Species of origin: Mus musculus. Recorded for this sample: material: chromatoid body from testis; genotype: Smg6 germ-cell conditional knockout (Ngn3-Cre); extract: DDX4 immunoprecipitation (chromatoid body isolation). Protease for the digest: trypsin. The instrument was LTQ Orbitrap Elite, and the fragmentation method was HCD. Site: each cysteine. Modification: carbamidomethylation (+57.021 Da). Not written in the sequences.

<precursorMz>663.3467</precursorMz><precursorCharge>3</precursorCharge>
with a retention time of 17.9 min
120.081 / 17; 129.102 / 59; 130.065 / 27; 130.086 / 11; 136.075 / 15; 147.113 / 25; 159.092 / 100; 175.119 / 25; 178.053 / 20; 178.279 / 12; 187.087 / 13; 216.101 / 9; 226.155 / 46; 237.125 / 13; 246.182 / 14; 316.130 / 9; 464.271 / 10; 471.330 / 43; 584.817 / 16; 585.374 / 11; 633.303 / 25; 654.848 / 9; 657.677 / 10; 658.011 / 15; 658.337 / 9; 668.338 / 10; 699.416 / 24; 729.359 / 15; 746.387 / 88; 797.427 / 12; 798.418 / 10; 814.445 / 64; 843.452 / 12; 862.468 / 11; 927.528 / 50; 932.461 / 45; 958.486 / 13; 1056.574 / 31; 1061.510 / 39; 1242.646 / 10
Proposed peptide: KGFNEGLWEIDNNPKVK 99%
Modified residues: none
Mass error: +1.0 ppm
Matched intensity: 78%
Bonds covered: 10 of 16
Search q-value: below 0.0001
Assigned peaks: 120.081: F immonium, 129.102: y1-H2O, 130.086: y1-NH3, 147.113: y1, 159.092: W immonium, 226.155: int PK, 246.182: y2, 316.130: int WE, 464.271: y8(2+), 471.330: y4, 585.374: y5, 633.303: b6, 657.677: precursor-NH3(3+), 658.011: precursor-NH3(3+) 13C, 699.416: y6, 729.359: b7-NH3, 746.387: b7, 797.427: y7-NH3, 814.445: y7, 927.528: y8, 932.461: b8, 1056.574: y9, 1061.510: b9, 1242.646: y10